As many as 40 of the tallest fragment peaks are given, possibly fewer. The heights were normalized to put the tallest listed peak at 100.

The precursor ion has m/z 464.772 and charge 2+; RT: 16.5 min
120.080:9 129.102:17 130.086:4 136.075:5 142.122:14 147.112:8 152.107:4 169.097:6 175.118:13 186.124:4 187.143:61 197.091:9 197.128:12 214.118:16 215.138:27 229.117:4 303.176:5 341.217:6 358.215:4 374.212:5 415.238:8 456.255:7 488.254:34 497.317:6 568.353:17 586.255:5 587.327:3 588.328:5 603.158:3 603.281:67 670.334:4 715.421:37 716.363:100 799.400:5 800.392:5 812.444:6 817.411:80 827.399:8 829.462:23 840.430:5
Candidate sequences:
  VNFARPPK, probability 99%
Molecular formula: C43H69N13O10
Calculated monoisotopic mass: 927.5290 Da
Intensity explained: 28%
Backbone bonds with an ion: 6 of 7
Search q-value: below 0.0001
Source protein: Peptidyl-prolyl cis-trans isomerase E (cyn-13, Q9U2S6)
Position in protein: 84-91
Observed mass: 927.529 Da
Ion assignments:
120.080 9 imm F
129.102 17 y1-H2O+
130.086 4 y1-NH3+
136.075 5 ?
142.122 14 ?
147.112 8 y1+
152.107 4 ?
169.097 6 ?
175.118 13 ?
186.124 4 a2+
187.143 61 ?
197.091 9 b2-NH3+
197.128 12 ?
214.118 16 b2+
215.138 27 ?
229.117 4 ?
303.176 5 ?
341.217 6 y3+
358.215 4 y6++
374.212 5 ?
415.238 8 y7++
456.255 7 p-NH3++
488.254 34 ?
497.317 6 y4+
568.353 17 y5+
586.255 5 ?
587.327 3 ?
588.328 5 b5+
603.158 3 ?
603.281 67 ?
670.334 4 ?
715.421 37 y6+
716.363 100 ?
799.400 5 ?
800.392 5 ?
812.444 6 y7-NH3+
817.411 80 ?
827.399 8 ?
829.462 23 y7+
840.430 5 ?

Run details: Taxon: Caenorhabditis elegans. The protease used was trypsin. Spectra were recorded on Orbitrap Exploris 480 using HCD fragmentation.